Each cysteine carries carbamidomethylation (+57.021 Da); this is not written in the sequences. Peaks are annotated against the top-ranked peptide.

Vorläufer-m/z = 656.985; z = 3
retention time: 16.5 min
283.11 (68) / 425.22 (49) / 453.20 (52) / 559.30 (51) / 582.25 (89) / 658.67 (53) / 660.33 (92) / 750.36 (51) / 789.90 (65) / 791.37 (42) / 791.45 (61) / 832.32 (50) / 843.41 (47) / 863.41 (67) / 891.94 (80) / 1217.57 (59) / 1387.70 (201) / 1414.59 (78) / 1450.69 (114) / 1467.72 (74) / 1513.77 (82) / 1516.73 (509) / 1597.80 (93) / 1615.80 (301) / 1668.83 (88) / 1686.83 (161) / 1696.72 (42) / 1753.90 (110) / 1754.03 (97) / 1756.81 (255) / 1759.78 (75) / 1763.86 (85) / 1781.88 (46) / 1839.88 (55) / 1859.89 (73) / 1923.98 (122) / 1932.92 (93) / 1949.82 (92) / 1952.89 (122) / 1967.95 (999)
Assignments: none
ID: not identified
Observed mass: 1967.933 Da

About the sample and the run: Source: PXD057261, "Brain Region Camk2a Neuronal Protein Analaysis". Origin (species): Mus musculus. Recorded for this sample: extract: BONCAT-labelled protein enrichment (DBCO beads). Enzyme used for proteolysis: trypsin. Instrument = timsTOF Pro.